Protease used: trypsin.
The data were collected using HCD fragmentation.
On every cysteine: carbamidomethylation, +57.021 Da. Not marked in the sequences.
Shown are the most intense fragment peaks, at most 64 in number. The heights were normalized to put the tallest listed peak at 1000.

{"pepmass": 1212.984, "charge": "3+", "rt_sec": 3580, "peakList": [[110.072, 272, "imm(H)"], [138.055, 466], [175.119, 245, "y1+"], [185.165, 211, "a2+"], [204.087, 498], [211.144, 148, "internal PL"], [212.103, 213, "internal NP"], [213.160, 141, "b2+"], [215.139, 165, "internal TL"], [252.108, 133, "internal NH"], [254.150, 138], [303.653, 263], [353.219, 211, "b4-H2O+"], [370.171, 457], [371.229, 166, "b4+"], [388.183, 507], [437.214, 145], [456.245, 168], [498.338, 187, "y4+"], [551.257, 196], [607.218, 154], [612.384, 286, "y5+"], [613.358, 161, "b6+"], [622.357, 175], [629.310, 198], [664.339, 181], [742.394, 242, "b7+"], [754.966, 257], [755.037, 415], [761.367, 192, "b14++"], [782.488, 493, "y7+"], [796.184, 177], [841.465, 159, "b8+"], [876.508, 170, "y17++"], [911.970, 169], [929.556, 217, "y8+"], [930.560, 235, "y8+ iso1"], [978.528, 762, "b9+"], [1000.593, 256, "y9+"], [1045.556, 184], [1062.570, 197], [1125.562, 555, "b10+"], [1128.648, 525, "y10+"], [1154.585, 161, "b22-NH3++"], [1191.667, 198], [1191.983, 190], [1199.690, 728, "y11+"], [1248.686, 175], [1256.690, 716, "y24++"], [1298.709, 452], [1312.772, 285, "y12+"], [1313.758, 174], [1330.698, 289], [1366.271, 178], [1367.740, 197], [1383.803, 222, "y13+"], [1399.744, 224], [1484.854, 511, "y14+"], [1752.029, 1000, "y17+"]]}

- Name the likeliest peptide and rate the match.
  VIGTLEEVHM[+15.9949]PQNGINHPGITALAQAFAVNPLLR 0.99